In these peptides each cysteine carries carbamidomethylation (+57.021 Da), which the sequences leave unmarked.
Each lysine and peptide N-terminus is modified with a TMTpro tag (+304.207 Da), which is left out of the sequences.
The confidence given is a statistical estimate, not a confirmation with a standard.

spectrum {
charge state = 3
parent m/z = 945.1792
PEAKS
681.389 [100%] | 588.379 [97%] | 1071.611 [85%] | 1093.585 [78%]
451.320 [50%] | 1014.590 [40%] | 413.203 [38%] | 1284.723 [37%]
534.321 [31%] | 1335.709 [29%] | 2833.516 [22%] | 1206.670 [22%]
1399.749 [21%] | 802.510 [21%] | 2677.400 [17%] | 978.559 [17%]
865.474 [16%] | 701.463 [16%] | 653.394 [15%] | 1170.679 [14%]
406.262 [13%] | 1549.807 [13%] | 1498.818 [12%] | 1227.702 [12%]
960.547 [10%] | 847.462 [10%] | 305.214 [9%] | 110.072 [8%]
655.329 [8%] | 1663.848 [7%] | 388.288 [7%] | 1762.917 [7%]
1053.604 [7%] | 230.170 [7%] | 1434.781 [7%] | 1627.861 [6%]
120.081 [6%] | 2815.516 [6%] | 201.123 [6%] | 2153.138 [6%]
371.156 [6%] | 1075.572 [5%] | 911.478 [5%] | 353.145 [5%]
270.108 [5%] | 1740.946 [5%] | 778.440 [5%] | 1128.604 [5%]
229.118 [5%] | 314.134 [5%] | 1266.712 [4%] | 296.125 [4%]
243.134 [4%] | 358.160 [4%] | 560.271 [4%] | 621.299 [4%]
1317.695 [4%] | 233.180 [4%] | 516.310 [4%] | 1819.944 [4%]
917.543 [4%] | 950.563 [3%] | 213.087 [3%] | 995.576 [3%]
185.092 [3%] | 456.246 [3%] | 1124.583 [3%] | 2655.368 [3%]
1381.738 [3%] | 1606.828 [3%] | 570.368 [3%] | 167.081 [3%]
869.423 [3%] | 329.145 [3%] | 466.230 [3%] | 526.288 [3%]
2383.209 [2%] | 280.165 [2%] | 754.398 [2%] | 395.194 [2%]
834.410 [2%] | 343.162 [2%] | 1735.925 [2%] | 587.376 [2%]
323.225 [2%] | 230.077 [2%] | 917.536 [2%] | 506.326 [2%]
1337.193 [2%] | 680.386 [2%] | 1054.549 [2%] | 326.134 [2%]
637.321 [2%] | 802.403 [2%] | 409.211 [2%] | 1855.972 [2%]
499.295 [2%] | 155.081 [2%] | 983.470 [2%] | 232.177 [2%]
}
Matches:
1. TQFPSLDIEVDGGVGPDTIHK (99%)
Modifications: only the fixed ones
Error: +0.1 ppm
Intensity explained: 89%
Bonds covered: 20 of 20
Species: Python bivittatus
Order taken from the database: none
Peak labels: 451.320 (y1), 588.379 (y2), 701.463 (y3), 802.510 (y4), 917.536 (y5), 1014.590 (y6), 1071.611 (y7), 1170.679 (y8), 1227.702 (y9), 1284.723 (y10), 1399.749 (y11), 1498.818 (y12), 1627.861 (y13), 1740.946 (y14), 1855.972 (y15), 2153.138 (y18), 406.262 (b1), 534.321 (b2), 681.389 (b3), 778.440 (b4), 865.474 (b5), 978.559 (b6), 1093.585 (b7), 1206.670 (b8), 1335.709 (b9), 1434.781 (b10), 1549.807 (b11), 1606.828 (b12), 1663.848 (b13), 1762.917 (b14), 1819.944 (b15), 2383.209 (b20), 570.368 (y2-H2O), 1053.604 (y7-H2O), 1266.712 (y10-H2O), 1381.738 (y11-H2O), 516.310 (b2-H2O), 847.462 (b5-H2O), 960.547 (b6-H2O), 1075.572 (b7-H2O), 1317.695 (b9-H2O), 506.326 (a2), 653.394 (a3), 950.563 (a6), 2833.516 (prec), 155.081 (GP internal), 167.081 (PS-H2O internal), 185.092 (PS internal), 201.123 (SL internal), 213.087 (PD internal), 229.118 (LD internal), 230.077 (DGG internal), 243.134 (IE internal), 270.108 (GPD internal), 296.125 (PDT-H2O internal), 314.134 (PDT internal), 329.145 (VDGG internal), 358.160 (DIE internal), 371.156 (GPDT internal), 413.203 (PSLD internal), 526.288 (PSLDI internal), 655.329 (PSLDIE internal), 110.072 (immonium H), 120.081 (immonium F), 305.214 (tag ion)

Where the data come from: Species: Python bivittatus. Recorded for this sample: material: heart ventricle tissue; mixed: pooled feeding timepoints (TMT multiplex). enzyme=trypsin. Spectrometer: Q Exactive HF-X. Multiply charged fragments may be listed at their singly charged m/z, since the data were charge-deconvoluted.